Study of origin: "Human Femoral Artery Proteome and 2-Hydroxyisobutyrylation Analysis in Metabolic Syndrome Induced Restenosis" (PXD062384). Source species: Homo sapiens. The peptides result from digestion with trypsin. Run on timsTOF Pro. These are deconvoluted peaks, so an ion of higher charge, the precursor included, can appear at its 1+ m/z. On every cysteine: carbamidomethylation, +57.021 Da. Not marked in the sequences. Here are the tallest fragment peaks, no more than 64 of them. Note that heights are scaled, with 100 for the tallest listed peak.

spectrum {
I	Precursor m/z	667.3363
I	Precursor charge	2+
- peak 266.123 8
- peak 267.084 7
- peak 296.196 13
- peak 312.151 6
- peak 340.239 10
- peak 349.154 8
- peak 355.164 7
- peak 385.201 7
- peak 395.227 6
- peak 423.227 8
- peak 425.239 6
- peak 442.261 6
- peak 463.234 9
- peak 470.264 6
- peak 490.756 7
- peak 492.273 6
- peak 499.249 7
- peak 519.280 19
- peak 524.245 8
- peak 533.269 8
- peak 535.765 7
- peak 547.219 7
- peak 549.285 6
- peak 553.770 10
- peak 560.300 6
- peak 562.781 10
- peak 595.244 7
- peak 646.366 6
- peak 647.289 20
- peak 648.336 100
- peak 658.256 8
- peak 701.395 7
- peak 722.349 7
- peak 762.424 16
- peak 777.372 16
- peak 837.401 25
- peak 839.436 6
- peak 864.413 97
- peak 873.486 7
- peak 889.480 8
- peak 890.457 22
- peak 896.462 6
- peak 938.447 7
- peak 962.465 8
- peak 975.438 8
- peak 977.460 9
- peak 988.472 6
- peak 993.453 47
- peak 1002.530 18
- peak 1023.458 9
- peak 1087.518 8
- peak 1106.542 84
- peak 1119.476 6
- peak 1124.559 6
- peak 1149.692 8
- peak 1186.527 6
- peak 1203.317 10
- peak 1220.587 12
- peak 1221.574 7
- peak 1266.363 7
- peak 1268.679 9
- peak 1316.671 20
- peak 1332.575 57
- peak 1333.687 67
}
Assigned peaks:
mz,ion
355.164,internal EPQ
423.227,y(3)
470.264,b(4)
533.269,y(4)-H2O
553.770,y(9)²⁺
648.336,y(5)
777.372,y(6)
864.413,y(7)
975.438,y(8)-H2O
993.453,y(8)
1023.458,b(9)-NH3
1106.542,y(9)
1220.587,y(10)
Best candidate: INLESEPQEFK (prob. 99%)
Modified residues: none; Chemical formula: C59H92N14O21; Monoisotopic mass: 1332.6561 Da; Intensity explained: 42%; Bonds covered: 7 of 10; Order not fixed by the main ion series: P7-Q8, E9-K11